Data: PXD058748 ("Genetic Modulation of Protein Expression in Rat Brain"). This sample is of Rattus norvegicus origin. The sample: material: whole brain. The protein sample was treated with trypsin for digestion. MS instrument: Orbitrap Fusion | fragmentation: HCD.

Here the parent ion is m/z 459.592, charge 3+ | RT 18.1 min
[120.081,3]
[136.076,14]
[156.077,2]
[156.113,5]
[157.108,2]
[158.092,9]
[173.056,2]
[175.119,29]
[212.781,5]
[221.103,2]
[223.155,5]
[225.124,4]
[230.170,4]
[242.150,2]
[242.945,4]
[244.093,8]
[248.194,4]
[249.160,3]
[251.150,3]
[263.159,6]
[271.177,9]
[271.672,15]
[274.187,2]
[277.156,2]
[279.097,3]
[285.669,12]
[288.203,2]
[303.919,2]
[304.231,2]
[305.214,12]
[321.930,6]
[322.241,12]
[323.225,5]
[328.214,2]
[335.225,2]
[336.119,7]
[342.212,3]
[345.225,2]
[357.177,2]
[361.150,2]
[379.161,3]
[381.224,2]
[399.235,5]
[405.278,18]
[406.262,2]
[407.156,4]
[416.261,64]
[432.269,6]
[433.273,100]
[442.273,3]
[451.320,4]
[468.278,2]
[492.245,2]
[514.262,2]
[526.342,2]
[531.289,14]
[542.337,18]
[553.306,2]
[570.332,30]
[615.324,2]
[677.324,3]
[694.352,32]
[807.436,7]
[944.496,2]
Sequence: [+304.2071]-QHIYDGALR
Probability correct: 99%
Alternatives: none
Modified residues: a TMTpro tag on the N-terminus | Theoretical neutral mass: 1375.7533 Da | Intensity explained: 78% | Bonds covered: 7 of 8 | Source protein: Mannosyl-oligosaccharide glucosidase (Mogs, O88941) | Protein's organism: Rattus norvegicus
Peak assignments:
- imm(Y), 136.076
- y1-H2O, 157.108
- y1-NH3, 158.092
- internal-DG, 173.056
- y1, 175.119
- internal-HI-CO, 223.155
- internal-GAL, 242.150
- internal-DGA, 244.093
- internal-HI, 251.150
- y2-NH3, 271.177
- b2-NH3++, 277.156
- internal-YD, 279.097
- b2++, 285.669
- y2, 288.203
- tag ion, 305.214
- internal-YDG, 336.119
- b3++, 342.212
- internal-DGAL, 357.177
- y4-NH3, 399.235
- a1, 405.278
- internal-YDGA, 407.156
- y4, 416.261
- b1, 433.273
- y5-NH3, 514.262
- y5, 531.289
- a2, 542.337
- b2-NH3, 553.306
- b2, 570.332
- y6-NH3, 677.324
- y6, 694.352
- y7, 807.436
- y8, 944.496